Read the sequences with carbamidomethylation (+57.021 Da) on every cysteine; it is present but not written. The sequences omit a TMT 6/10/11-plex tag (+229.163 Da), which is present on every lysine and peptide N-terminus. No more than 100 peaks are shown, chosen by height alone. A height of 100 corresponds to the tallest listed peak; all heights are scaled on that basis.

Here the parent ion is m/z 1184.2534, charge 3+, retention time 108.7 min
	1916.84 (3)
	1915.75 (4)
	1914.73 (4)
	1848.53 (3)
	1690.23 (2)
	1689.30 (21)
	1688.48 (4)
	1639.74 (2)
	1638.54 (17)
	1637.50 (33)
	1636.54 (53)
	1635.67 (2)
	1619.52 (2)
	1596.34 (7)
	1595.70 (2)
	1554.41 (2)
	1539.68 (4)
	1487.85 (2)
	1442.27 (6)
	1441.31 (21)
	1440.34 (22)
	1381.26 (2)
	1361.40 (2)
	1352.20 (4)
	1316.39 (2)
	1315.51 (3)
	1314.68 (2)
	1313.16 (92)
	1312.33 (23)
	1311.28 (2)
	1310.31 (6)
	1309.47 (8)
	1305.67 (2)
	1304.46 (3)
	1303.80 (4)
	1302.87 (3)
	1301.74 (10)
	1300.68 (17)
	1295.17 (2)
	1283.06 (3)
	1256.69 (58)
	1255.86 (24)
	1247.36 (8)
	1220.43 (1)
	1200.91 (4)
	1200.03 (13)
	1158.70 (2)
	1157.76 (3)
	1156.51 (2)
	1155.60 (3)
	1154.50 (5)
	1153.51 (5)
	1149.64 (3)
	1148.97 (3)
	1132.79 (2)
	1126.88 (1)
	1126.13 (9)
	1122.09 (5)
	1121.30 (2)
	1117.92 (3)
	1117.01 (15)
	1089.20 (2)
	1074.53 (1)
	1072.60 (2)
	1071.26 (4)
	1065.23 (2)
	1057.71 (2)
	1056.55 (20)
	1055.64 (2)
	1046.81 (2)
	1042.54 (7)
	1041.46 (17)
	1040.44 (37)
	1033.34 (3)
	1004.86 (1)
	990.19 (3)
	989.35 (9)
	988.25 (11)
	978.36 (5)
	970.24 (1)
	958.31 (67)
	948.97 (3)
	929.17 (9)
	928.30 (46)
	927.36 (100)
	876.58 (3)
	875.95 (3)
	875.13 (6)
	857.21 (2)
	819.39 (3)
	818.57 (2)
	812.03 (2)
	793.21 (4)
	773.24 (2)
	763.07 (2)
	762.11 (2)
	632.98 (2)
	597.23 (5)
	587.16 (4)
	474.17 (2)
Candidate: QTSSSEESDEMPVPDSESVFIIPGSVLLWR
How sure: 0.90
Competing matches: n/a
Mods: only the fixed ones
Chemical formula: C153[13C]4H245N36[15N]O54S
Precursor mass error: -0.1 ppm
Share of listed intensity explained: 60%
Bond coverage: 13 of 29
Organism: Mus musculus
Fragment assignments: [(474.17, "y3"), (587.16, "y4"), (927.36, "y8"), (928.30, "y8 isotope"), (948.97, "y17-H2O++"), (958.31, "y17++"), (978.36, "b7"), (1040.44, "y9"), (1041.46, "y9 isotope"), (1056.55, "y19++"), (1065.23, "b8"), (1117.01, "b19-H2O++"), (1126.13, "b19++"), (1153.51, "y10"), (1247.36, "b21-H2O++ or b21-NH3++"), (1255.86, "b21++"), (1300.68, "y11"), (1301.74, "y11 isotope"), (1309.47, "b10"), (1310.31, "b10 isotope"), (1312.33, "b22++"), (1440.34, "b11"), (1441.31, "b11 isotope"), (1636.54, "b13"), (1637.50, "b13 isotope"), (1689.30, "b29++"), (1848.53, "b15"), (1914.73, "y17"), (1915.75, "y17 isotope")]

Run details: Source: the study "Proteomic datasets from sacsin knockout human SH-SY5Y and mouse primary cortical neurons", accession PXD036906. The sample is from Mus musculus. The study asks how loss of sacsin, the protein mutated in the inherited cerebellar ataxia ARSACS, causes cellular deficits. Sacsin knockout and wild type human SH-SY5Y cells and mouse primary cortical neurons were profiled by proteome, phosphoproteome, kinome and surfaceome analyses. The single run here is a TMT-multiplexed primary neuron proteome search result that combines both genotypes. Proteins were digested with trypsin. MS/MS fragmentation: CID. Low-resolution MS/MS; allow 0.5 m/z on fragment masses.